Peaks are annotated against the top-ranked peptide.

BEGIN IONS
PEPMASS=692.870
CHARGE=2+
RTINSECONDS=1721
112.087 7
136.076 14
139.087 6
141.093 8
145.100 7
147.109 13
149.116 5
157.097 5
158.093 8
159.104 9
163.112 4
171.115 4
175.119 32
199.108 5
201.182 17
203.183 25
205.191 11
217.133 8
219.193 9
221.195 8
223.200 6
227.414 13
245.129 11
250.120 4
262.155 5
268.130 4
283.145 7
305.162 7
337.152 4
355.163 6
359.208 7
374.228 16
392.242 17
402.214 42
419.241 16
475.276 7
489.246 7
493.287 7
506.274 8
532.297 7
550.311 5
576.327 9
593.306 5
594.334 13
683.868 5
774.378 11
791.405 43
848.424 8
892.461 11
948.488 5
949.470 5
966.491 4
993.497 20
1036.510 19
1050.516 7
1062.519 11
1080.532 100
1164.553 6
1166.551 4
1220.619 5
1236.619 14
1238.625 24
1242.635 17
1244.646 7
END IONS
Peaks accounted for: 112.087 immonium R-NH3, 158.093 y1-NH3, 175.119 y1, 305.162 y2-NH3, 392.242 b1, 402.214 y3-NH3, 419.241 y3, 475.276 b2-H2O, 489.246 y4-NH3, 493.287 b2, 506.274 y4, 576.327 b3-H2O, 593.306 y5, 594.334 b3, 683.868 precursor-H2O 2+, 774.378 y7-NH3, 791.405 y7, 892.461 y8, 948.488 b7-H2O, 966.491 b7, 993.497 y9
Candidates:
1) [+304.2054]-STTPTSSPFR (99%)
Mods: an iTRAQ 8-plex tag on the N-terminus
Elemental formula: C53[13C]7H97N16[15N]O20
Backbone bonds with an ion: 7 of 9
Protein's organism: Capra hircus

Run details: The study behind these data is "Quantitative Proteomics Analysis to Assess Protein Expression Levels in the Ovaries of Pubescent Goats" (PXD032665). Species of origin: Capra hircus. The sample: strain: Anhui white goat; material: ovary; itraq mix: prepubertal and pubertal ovaries. The proteins were cleaved with trypsin. MS/MS acquired on Q Exactive HF.